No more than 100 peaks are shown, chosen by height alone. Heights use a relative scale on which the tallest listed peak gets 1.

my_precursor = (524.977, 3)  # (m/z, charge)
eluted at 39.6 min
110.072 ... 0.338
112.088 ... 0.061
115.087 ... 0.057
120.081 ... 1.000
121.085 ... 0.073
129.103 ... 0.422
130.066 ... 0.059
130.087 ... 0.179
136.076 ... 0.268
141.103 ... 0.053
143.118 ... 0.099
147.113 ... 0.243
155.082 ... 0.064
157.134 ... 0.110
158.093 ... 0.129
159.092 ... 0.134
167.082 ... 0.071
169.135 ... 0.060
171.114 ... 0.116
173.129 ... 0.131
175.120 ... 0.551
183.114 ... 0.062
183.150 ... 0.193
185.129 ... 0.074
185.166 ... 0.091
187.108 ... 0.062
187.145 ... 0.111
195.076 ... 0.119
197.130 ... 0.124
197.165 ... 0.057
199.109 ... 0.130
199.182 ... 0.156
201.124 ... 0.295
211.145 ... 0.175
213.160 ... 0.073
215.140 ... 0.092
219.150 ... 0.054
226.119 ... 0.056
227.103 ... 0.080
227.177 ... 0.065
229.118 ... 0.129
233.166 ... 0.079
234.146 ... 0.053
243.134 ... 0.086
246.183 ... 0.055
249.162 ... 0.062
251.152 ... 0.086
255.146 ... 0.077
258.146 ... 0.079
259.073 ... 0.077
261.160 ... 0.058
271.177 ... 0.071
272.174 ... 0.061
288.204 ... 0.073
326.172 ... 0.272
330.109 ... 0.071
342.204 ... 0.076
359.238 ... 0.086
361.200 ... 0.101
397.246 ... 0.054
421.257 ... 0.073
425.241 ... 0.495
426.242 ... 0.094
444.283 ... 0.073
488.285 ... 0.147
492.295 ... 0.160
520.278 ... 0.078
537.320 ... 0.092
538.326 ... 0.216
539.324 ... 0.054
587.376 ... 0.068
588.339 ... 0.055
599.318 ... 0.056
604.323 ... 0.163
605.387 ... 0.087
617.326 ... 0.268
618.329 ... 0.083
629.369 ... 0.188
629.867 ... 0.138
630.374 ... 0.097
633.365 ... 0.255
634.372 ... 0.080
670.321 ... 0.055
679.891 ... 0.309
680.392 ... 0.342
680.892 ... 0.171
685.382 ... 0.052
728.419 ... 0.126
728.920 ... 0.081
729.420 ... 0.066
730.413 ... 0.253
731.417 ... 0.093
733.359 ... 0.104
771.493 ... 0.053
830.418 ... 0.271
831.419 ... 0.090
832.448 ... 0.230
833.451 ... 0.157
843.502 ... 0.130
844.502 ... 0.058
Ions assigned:
y1+ 175.12
y2+ 288.20
y3+ 359.24
y4+ 488.29
y5+ 617.33
b4+ 520.28
b5+ 633.37
b6+ 730.41
b7+ 843.50
y1-NH3+ 158.09
y2-NH3+ 271.18
y5-H2O+ 599.32
b2-NH3+ 211.15
R-NH3 immonium 112.09
Y immonium 136.08
y5+ isotope 618.33
b5+ isotope 634.37
b6+ isotope 731.42
b7+ isotope 844.50
Sequences that fit:
* KVEYIPLIEEALR (prob. 99%)
Calculated monoisotopic mass: 1571.8923 Da
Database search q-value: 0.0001
Protein match: Acyl-CoA synthetase short-chain family member 3, mitochondrial (ACSS3, H0V0W5)
Location: 225-237
Taxon: Cavia porcellus

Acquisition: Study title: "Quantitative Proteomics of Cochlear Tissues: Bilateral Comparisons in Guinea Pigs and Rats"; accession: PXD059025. Species listed for the study: Rattus norvegicus and Cavia porcellus. Digest: trypsin. For these measurements the instrument was Q Exactive and fragmentation was done by HCD.